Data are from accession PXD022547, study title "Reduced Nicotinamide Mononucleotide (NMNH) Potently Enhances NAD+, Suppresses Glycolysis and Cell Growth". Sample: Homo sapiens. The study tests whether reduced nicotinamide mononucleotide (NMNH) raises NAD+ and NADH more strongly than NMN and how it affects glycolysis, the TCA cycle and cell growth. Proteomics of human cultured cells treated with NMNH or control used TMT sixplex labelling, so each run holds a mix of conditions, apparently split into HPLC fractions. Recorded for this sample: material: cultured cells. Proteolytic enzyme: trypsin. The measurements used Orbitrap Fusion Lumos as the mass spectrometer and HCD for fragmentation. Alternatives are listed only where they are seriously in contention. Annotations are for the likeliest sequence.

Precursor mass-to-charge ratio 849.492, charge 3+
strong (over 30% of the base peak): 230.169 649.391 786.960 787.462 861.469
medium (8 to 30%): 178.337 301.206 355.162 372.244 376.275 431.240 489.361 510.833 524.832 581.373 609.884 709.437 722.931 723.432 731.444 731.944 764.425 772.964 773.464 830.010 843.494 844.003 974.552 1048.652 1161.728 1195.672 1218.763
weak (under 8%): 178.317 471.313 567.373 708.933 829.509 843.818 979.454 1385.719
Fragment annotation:
376.275 y1 +K(tmt)
489.361 y2 +L
649.391 y3 +C(cam)
764.425 y4 +D
861.469 y5 +P
431.240 y5^2
974.552 y6 +L
1385.719 y10
301.206 b1 +(tmt)-A
372.244 b2 +A
471.313 b3 +V
1048.652 b6 +K(tmt)GY
524.832 b6^2
1161.728 b7 +L
581.373 b7^2
1218.763 b8 +G
609.884 b8^2
722.931 b10^2 +PE
786.960 b11^2 +Q
843.494 b12^2 +L
843.818 parent-NH3^3
355.162 internal PEQ
230.169 whole tag
723.432 b10^2 iso1
787.462 b11^2 iso1
844.003 b12^2 iso1
Proposed peptide: (tmt)-AAVK(tmt)GYLGPEQLPDC(cam)LK(tmt) (almost certain)
Chemical formula: C107[13C]12H195N24[15N]3O31S; Share of listed intensity explained: 78%; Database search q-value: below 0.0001; Protein: Malate dehydrogenase, mitochondrial (MDH2, P40926)